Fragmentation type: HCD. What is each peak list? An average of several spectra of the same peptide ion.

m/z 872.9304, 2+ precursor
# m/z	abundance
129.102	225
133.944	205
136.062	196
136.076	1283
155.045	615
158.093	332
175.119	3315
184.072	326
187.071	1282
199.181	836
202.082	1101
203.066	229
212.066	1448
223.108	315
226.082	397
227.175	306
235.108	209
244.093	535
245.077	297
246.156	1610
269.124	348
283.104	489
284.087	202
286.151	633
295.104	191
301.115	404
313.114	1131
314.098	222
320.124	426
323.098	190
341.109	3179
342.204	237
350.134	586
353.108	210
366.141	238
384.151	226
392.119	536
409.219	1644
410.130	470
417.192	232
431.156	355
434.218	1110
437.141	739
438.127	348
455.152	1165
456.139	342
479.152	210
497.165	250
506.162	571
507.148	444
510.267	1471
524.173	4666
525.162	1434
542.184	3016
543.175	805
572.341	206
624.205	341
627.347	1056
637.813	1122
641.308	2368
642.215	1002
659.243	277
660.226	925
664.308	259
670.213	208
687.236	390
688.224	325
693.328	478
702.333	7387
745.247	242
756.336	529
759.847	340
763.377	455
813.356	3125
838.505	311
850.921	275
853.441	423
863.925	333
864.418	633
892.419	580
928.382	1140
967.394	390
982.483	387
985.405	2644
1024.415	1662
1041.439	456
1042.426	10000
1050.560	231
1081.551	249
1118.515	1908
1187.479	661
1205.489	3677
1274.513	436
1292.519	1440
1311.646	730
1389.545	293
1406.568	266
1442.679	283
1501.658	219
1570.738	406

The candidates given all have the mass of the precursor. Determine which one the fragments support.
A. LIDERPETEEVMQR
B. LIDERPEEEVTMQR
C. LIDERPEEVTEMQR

C.

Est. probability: 0.99
Matched peaks:
ion	m/z
y1	175.119
y3	434.218
y5	664.308
y6	763.377
y7	892.419
y9	1118.515
y10++	637.813
y11++	702.333
y12++	759.847
b2	227.175
b3	342.204
b5	627.347
b7	853.441
b8	982.483
b9	1081.551
b11	1311.646
b12	1442.679
b13	1570.738
y1-NH3	158.093
y2-NH3	286.151
y3-NH3	417.192
y11-H2O++	693.328
y12-NH3	1501.658
a2	199.181
parent-H2O++	863.925
parent-NH3++	864.418